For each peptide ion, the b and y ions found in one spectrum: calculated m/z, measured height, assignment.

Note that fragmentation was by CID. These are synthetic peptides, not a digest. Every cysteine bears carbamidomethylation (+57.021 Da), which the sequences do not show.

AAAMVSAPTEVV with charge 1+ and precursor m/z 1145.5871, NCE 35
mass=345.159, height=2 <b4>
mass=346.197, height=4 <y3>
mass=444.228, height=27 <b5>
mass=447.245, height=3 <y4>
mass=531.260, height=29 <b6>
mass=544.298, height=1000 <y5>
mass=602.297, height=294 <b7>
mass=615.335, height=209 <y6>
mass=699.349, height=34 <b8>
mass=702.367, height=207 <y7>
mass=800.397, height=33 <b9>
mass=801.435, height=70 <y8>
mass=929.440, height=519 <b10>
mass=932.476, height=84 <y9>
mass=1003.513, height=67 <y10>
mass=1028.508, height=994 <b11>
mass=1074.550, height=24 <y11>

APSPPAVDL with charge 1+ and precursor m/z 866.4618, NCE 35
mass=247.129, height=1 <y2>
mass=256.129, height=1 <b3>
mass=346.197, height=1 <y3>
mass=353.182, height=32 <b4>
mass=417.234, height=1 <y4>
mass=450.235, height=21 <b5>
mass=514.287, height=63 <y5>
mass=521.272, height=56 <b6>
mass=611.340, height=1000 <y6>
mass=620.340, height=407 <b7>
mass=698.372, height=156 <y7>
mass=735.367, height=170 <b8>
mass=795.425, height=25 <y8>

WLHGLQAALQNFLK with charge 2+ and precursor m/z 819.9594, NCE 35
mass=260.197, height=11 <y2>
mass=300.171, height=5 <b2>
mass=407.265, height=13 <y3>
mass=417.248, height=1 <y7^2>
mass=437.230, height=73 <b3>
mass=439.238, height=4 <b8^2>
mass=494.251, height=21 <b4>
mass=521.308, height=43 <y4>
mass=573.338, height=6 <y10^2>
mass=607.335, height=83 <b5>
mass=616.830, height=13 <b11^2>
mass=649.367, height=46 <y5>
mass=670.378, height=1000 <y12^2>
mass=690.365, height=45 <b12^2>
mass=726.920, height=53 <y13^2>
mass=735.394, height=67 <b6>
mass=746.907, height=35 <b13^2>
mass=762.451, height=65 <y6>
mass=806.431, height=53 <b7>
mass=833.488, height=78 <y7>
mass=877.468, height=60 <b8>
mass=904.525, height=117 <y8>
mass=990.552, height=48 <b9>
mass=1032.584, height=129 <y9>
mass=1118.611, height=44 <b10>
mass=1145.668, height=59 <y10>
mass=1202.689, height=248 <y11>
mass=1232.653, height=18 <b11>
mass=1339.748, height=35 <y12>
mass=1379.722, height=24 <b12>
mass=1452.832, height=1 <y13>
mass=1492.806, height=26 <b13>

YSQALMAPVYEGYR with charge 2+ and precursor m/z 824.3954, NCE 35
mass=251.103, height=6 <b2>
mass=338.182, height=5 <y2>
mass=379.161, height=36 <b3>
mass=395.204, height=31 <y3>
mass=442.219, height=2 <y7^2>
mass=450.198, height=73 <b4>
mass=524.246, height=34 <y4>
mass=543.258, height=1 <y9^2>
mass=563.282, height=168 <b5>
mass=599.800, height=4 <y10^2>
mass=635.318, height=8 <y11^2>
mass=687.310, height=61 <y5>
mass=694.323, height=259 <b6>
mass=699.348, height=56 <y12^2>
mass=742.864, height=7 <y13^2>
mass=765.360, height=412 <b7>
mass=786.378, height=16 <y6>
mass=862.413, height=7 <b8>
mass=883.431, height=1000 <y7>
mass=954.468, height=757 <y8>
mass=961.481, height=38 <b9>
mass=1085.508, height=681 <y9>
mass=1124.544, height=22 <b10>
mass=1198.593, height=175 <y10>
mass=1253.587, height=25 <b11>
mass=1269.630, height=63 <y11>
mass=1310.609, height=5 <b12>
mass=1397.688, height=3 <y12>
mass=1473.672, height=12 <b13>
mass=1484.720, height=1 <y13>

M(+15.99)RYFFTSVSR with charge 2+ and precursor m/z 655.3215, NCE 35
mass=262.151, height=72 <y2>
mass=304.144, height=42 <b2>
mass=361.219, height=74 <y3>
mass=422.222, height=52 <y7^2>
mass=448.251, height=239 <y4>
mass=467.207, height=17 <b3>
mass=475.215, height=13 <b7^2>
mass=549.299, height=276 <y5>
mass=568.266, height=76 <b9^2>
mass=581.804, height=111 <y9^2>
mass=696.367, height=400 <y6>
mass=761.344, height=113 <b5>
mass=843.436, height=452 <y7>
mass=862.392, height=144 <b6>
mass=949.424, height=93 <b7>
mass=1006.499, height=1000 <y8>
mass=1048.492, height=198 <b8>
mass=1135.524, height=287 <b9>

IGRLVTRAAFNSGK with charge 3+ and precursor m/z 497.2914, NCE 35
mass=146.087, height=1 <y3^2>
mass=147.113, height=20 <y1>
mass=171.113, height=6 <b2>
mass=203.108, height=1 <y4^2>
mass=204.134, height=31 <y2>
mass=270.187, height=3 <b5^2>
mass=276.642, height=3 <y5^2>
mass=291.166, height=31 <y3>
mass=312.161, height=4 <y6^2>
mass=320.711, height=1 <b6^2>
mass=327.214, height=23 <b3>
mass=347.680, height=1 <y7^2>
mass=398.761, height=104 <b7^2>
mass=405.209, height=25 <y4>
mass=425.730, height=42 <y8^2>
mass=434.280, height=27 <b8^2>
mass=440.298, height=12 <b4>
mass=469.798, height=71 <b9^2>
mass=476.254, height=65 <y9^2>
mass=525.788, height=27 <y10^2>
mass=539.366, height=21 <b5>
mass=543.333, height=71 <b10^2>
mass=552.278, height=80 <y5>
mass=582.330, height=110 <y11^2>
mass=600.354, height=193 <b11^2>
mass=623.315, height=81 <y6>
mass=640.414, height=14 <b6>
mass=643.870, height=142 <b12^2>
mass=660.381, height=17 <y12^2>
mass=672.381, height=1000 <b13^2>
mass=694.352, height=69 <y7>
mass=796.515, height=2 <b7>
mass=850.453, height=10 <y8>
mass=867.552, height=1 <b8>
mass=938.589, height=1 <b9>
mass=951.501, height=1 <y9>
mass=1050.569, height=2 <y10>

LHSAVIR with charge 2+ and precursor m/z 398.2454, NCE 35
mass=175.119, height=28 <y1>
mass=205.113, height=10 <b4^2>
mass=251.150, height=649 <b2>
mass=273.174, height=5 <y5^2>
mass=288.203, height=17 <y2>
mass=311.190, height=8 <b6^2>
mass=338.182, height=51 <b3>
mass=341.703, height=417 <y6^2>
mass=387.271, height=24 <y3>
mass=409.219, height=5 <b4>
mass=458.309, height=104 <y4>
mass=508.288, height=14 <b5>
mass=545.341, height=1000 <y5>
mass=621.372, height=25 <b6>
mass=682.399, height=16 <y6>

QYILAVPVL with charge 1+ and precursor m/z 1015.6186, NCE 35
mass=292.129, height=3 <b2>
mass=328.223, height=15 <y3>
mass=405.213, height=27 <b3>
mass=427.292, height=24 <y4>
mass=498.329, height=5 <y5>
mass=518.297, height=24 <b4>
mass=589.334, height=113 <b5>
mass=611.413, height=11 <y6>
mass=688.403, height=1000 <b6>
mass=724.497, height=9 <y7>
mass=785.456, height=36 <b7>
mass=884.524, height=118 <b8>
mass=887.560, height=1 <y8>

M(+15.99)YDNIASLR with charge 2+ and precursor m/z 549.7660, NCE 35
mass=175.119, height=63 <y1>
mass=280.182, height=1 <y5^2>
mass=288.203, height=132 <y2>
mass=311.106, height=230 <b2>
mass=337.203, height=4 <y6^2>
mass=375.235, height=608 <y3>
mass=394.717, height=6 <y7^2>
mass=426.133, height=129 <b3>
mass=446.272, height=1000 <y4>
mass=476.248, height=15 <y8^2>
mass=540.176, height=348 <b4>
mass=559.356, height=175 <y5>
mass=653.260, height=521 <b5>
mass=673.399, height=275 <y6>
mass=724.297, height=229 <b6>
mass=788.426, height=736 <y7>
mass=811.329, height=44 <b7>
mass=924.413, height=55 <b8>
mass=951.489, height=92 <y8>

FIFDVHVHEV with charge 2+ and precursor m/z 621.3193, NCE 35
mass=247.129, height=29 <y2>
mass=261.160, height=264 <b2>
mass=360.195, height=73 <y6^2>
mass=380.195, height=8 <b6^2>
mass=384.188, height=329 <y3>
mass=408.228, height=45 <b3>
mass=483.256, height=249 <y4>
mass=491.243, height=1000 <y8^2>
mass=498.259, height=74 <b8^2>
mass=523.255, height=152 <b4>
mass=547.785, height=182 <y9^2>
mass=562.780, height=715 <b9^2>
mass=719.383, height=231 <y6>
mass=759.382, height=181 <b6>
mass=834.410, height=270 <y7>
mass=858.451, height=177 <b7>
mass=981.479, height=970 <y8>
mass=995.510, height=149 <b8>
mass=1094.563, height=10 <y9>
mass=1124.552, height=6 <b9>

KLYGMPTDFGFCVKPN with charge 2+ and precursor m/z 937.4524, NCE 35
mass=358.208, height=135 <y3>
mass=405.250, height=64 <b3>
mass=457.277, height=29 <y4>
mass=462.271, height=52 <b4>
mass=527.257, height=11 <b9^2>
mass=542.250, height=5 <y9^2>
mass=555.768, height=13 <b10^2>
mass=593.312, height=833 <b5>
mass=617.308, height=105 <y5>
mass=629.302, height=39 <b11^2>
mass=641.300, height=131 <y11^2>
mass=690.364, height=41 <b6>
mass=706.820, height=21 <y12^2>
mass=709.318, height=82 <b12^2>
mass=735.331, height=27 <y13^2>
mass=758.852, height=92 <b13^2>
mass=764.376, height=60 <y6>
mass=791.412, height=85 <b7>
mass=816.863, height=96 <y14^2>
mass=821.397, height=183 <y7>
mass=822.899, height=144 <b14^2>
mass=871.426, height=263 <b15^2>
mass=873.405, height=152 <y15^2>
mass=906.439, height=854 <b8>
mass=968.466, height=609 <y8>
mass=1053.507, height=357 <b9>
mass=1083.493, height=57 <y9>
mass=1110.529, height=73 <b10>
mass=1184.541, height=47 <y10>
mass=1257.597, height=200 <b11>
mass=1281.593, height=1000 <y11>
mass=1412.634, height=56 <y12>
mass=1417.628, height=132 <b12>
mass=1469.655, height=138 <y13>
mass=1516.696, height=615 <b13>
mass=1632.719, height=80 <y14>
mass=1644.791, height=353 <b14>
mass=1745.803, height=20 <y15>

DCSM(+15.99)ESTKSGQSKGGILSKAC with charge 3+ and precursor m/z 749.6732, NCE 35
mass=250.086, height=102 <y2>
mass=276.065, height=98 <b2>
mass=346.194, height=17 <y6^2>
mass=363.097, height=36 <b3>
mass=378.181, height=88 <y3>
mass=403.215, height=9 <y8^2>
mass=465.213, height=152 <y4>
mass=467.263, height=105 <y9^2>
mass=478.178, height=10 <b8^2>
mass=510.132, height=40 <b4>
mass=510.779, height=135 <y10^2>
mass=521.694, height=41 <b9^2>
mass=550.205, height=28 <b10^2>
mass=578.297, height=266 <y5>
mass=603.319, height=110 <y12^2>
mass=614.234, height=103 <b11^2>
mass=639.175, height=250 <b5>
mass=646.835, height=375 <y13^2>
mass=657.750, height=379 <b12^2>
mass=691.381, height=463 <y6>
mass=710.882, height=184 <y14^2>
mass=721.798, height=272 <b13^2>
mass=726.207, height=369 <b6>
mass=750.309, height=5 <b14^2>
mass=761.406, height=89 <y15^2>
mass=804.922, height=303 <y16^2>
mass=805.424, height=1000 <y8>
mass=827.255, height=71 <b7>
mass=835.361, height=129 <b16^2>
mass=869.444, height=274 <y17^2>
mass=891.904, height=215 <b17^2>
mass=933.519, height=168 <y9>
mass=935.419, height=196 <b18^2>
mass=942.961, height=182 <y18^2>
mass=955.350, height=143 <b8>
mass=986.477, height=499 <y19^2>
mass=999.467, height=649 <b19^2>
mass=1020.551, height=73 <y10>
mass=1034.985, height=284 <b20^2>
mass=1042.382, height=54 <b9>
mass=1066.493, height=36 <y20^2>
mass=1099.403, height=30 <b10>
mass=1148.609, height=5 <y11>
mass=1205.631, height=13 <y12>
mass=1227.462, height=115 <b11>
mass=1292.663, height=18 <y13>
mass=1314.494, height=77 <b12>
mass=1442.589, height=11 <b13>

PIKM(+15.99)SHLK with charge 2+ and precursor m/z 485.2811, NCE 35
mass=147.113, height=56 <y1>
mass=211.144, height=234 <b2>
mass=260.197, height=109 <y2>
mass=287.157, height=14 <b5^2>
mass=316.165, height=13 <y5^2>
mass=339.239, height=95 <b3>
mass=355.686, height=31 <b6^2>
mass=380.213, height=375 <y6^2>
mass=397.256, height=49 <y3>
mass=412.228, height=358 <b7^2>
mass=436.755, height=205 <y7^2>
mass=573.307, height=35 <b5>
mass=631.323, height=296 <y5>
mass=710.365, height=167 <b6>
mass=759.418, height=1000 <y6>
mass=823.449, height=348 <b7>
mass=872.502, height=81 <y7>

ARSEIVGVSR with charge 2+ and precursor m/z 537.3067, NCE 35
mass=175.119, height=193 <y1>
mass=228.146, height=196 <b2>
mass=259.158, height=1 <y5^2>
mass=262.151, height=112 <y2>
mass=279.156, height=8 <b5^2>
mass=315.178, height=77 <b3>
mass=328.690, height=7 <b6^2>
mass=357.201, height=24 <b7^2>
mass=361.219, height=49 <y3>
mass=380.222, height=2 <y7^2>
mass=406.735, height=36 <b8^2>
mass=418.241, height=525 <y4>
mass=423.738, height=14 <y8^2>
mass=444.220, height=457 <b4>
mass=450.251, height=22 <b9^2>
mass=501.788, height=96 <y9^2>
mass=517.309, height=561 <y5>
mass=557.304, height=166 <b5>
mass=630.393, height=767 <y6>
mass=656.373, height=322 <b6>
mass=713.394, height=378 <b7>
mass=759.436, height=239 <y7>
mass=812.462, height=482 <b8>
mass=846.468, height=1000 <y8>
mass=899.495, height=285 <b9>